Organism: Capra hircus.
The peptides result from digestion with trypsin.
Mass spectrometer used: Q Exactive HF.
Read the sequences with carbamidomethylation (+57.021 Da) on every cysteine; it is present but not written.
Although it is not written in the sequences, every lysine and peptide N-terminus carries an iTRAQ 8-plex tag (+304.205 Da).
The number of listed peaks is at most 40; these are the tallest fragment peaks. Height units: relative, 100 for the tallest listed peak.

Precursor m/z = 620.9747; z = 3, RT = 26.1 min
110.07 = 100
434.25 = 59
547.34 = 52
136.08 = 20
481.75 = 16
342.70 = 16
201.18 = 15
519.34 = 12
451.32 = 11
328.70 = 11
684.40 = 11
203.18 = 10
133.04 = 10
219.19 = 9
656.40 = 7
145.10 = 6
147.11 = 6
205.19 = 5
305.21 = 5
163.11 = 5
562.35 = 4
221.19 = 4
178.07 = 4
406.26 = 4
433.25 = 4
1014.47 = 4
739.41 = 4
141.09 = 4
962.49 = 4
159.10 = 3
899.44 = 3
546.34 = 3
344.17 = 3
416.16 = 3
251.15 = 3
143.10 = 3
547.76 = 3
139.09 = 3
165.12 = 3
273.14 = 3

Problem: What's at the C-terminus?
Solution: Lysine, symbol K.

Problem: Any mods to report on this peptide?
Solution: Modifications to report: none.

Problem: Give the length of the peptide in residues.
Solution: 9 residues in total.

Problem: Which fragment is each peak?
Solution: imm H 110.07; imm C(cam) 133.04; imm Y 136.08; int. LH 251.15; cleaved tag 305.21; b3^2+ 342.70; a1 406.26; int. HYD 416.16; b1 434.25; y1 451.32; b5^2+ 481.75; a2 519.34; b2 547.34; y2-NH3 562.35; a3 656.40; b3 684.40; y3 739.41; y4 899.44; b5 962.49; y5 1014.47

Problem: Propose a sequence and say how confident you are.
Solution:
1. ELHYDCCQK [0.99]

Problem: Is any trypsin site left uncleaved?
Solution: Missed cleavages: none.